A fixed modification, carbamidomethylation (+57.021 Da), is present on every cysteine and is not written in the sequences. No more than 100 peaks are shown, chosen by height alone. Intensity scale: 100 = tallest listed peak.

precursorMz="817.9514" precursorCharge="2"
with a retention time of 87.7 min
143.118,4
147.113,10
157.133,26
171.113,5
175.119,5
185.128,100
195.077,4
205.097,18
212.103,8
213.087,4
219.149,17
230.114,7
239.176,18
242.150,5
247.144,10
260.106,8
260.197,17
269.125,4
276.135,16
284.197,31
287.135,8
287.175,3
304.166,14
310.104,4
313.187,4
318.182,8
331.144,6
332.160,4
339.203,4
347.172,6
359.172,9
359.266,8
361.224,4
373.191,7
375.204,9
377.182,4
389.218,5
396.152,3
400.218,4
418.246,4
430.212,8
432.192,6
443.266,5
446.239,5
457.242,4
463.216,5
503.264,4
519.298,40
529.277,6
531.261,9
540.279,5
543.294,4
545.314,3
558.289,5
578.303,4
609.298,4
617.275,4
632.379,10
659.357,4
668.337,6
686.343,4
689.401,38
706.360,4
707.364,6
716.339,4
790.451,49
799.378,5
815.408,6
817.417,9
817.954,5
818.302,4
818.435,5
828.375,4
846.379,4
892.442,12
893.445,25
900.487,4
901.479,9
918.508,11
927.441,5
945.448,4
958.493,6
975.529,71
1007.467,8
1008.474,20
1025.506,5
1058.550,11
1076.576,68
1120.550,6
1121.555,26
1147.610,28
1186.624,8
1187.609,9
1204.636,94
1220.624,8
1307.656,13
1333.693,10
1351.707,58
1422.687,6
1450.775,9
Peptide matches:
1. IAVFGATGQTGLCVLK (0.99)
Molecular formula: C73H123N19O21S
Precursor error: +1.3 ppm
Matched intensity: 69%
Backbone bonds with an ion: 14 of 15
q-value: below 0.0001
From protein: NAD(P)-binding domain-containing protein (g.32845, A0A1B6FYX7)
Ion assignments: 143.12 = int(AV-CO); 147.11 = y1; 157.13 = a2; 171.11 = int(AV); 185.13 = b2; 205.10 = int(FG); 219.15 = int(VF-CO); 230.11 = int(QT); 247.14 = int(VF); 260.11 = int(CV); 260.20 = y2; 269.13 = int(TGQ-H2O); 276.14 = int(FGA); 284.20 = b3; 287.14 = int(TGQ); 304.17 = int(VFG); 318.18 = int(AVF); 331.14 = int(GLC); 359.27 = y3; 373.19 = int(LCV); 375.20 = int(AVFG); 377.18 = int(FGAT); 400.22 = int(QTGL); 430.21 = int(GLCV); 432.19 = int(TGLC); 519.30 = y4; 632.38 = y5; 689.40 = y6; 790.45 = y7; 817.95 = prec²⁺; 901.48 = y8-NH3; 918.51 = y8; 975.53 = y9; 1076.58 = y10; 1147.61 = y11; 1186.62 = y12-H2O; 1187.61 = y12-NH3; 1204.64 = y12; 1333.69 = y13-H2O; 1351.71 = y13; 1450.78 = y14
Further peaks fit a co-eluting peptide: NPDSVLDWQQQFR/2 at m/z 816.89, with 175.12 = y1; 212.10 = b2; 578.30 = y4; 706.36 = y5; 892.44 = y6; 1007.47 = y7; 1120.55 = y8

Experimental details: The sample: organism: Cuerna striata; material: spermatostyles (pooled from several males); extract: SDS-PAGE gel slice, in-gel tryptic digest; fraction: gel slice 4. Peptides were produced with trypsin as the protease. The spectra were recorded on Orbitrap Fusion Lumos.